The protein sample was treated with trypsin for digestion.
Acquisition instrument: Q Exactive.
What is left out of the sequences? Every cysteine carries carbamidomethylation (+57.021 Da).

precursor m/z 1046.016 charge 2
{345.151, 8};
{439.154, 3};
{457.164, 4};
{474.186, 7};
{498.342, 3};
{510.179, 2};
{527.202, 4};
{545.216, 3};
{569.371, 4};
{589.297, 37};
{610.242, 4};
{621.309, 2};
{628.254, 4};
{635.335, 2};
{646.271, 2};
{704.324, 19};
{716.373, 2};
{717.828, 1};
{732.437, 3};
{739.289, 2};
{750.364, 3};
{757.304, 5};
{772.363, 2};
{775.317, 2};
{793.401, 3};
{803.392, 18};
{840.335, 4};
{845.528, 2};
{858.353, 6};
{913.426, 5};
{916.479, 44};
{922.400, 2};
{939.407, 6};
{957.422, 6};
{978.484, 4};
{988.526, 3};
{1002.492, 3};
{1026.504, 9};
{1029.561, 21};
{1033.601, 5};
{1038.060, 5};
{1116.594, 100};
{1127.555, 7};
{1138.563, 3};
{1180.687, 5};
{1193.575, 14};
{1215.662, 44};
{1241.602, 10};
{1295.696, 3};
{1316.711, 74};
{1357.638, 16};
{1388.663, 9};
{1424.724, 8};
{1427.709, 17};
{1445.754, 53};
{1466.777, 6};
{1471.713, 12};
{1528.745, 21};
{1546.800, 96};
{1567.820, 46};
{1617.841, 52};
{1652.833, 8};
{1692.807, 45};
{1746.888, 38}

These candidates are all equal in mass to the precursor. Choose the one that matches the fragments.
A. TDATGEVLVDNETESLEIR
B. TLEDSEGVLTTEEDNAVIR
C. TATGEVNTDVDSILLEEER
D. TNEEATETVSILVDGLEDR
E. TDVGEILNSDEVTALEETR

TNEEATETVSILVDGLEDR, candidate D. How many b and y ions match? 0 for A, 0 for B, 1 for C, 15 for D and 0 for E.

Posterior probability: 99%
Ion assignments:
mz,ion
457.164,b4-NH3
474.186,b4
589.297,y5
628.254,b6-H2O
646.271,b6
704.324,y6
757.304,b7-H2O
775.317,b7
803.392,y7
858.353,b8-H2O
916.479,y8
957.422,b9-H2O
1029.561,y9
1116.594,y10
1215.662,y11
1316.711,y12
1445.754,y13
1546.800,y14
1617.841,y15
1746.888,y16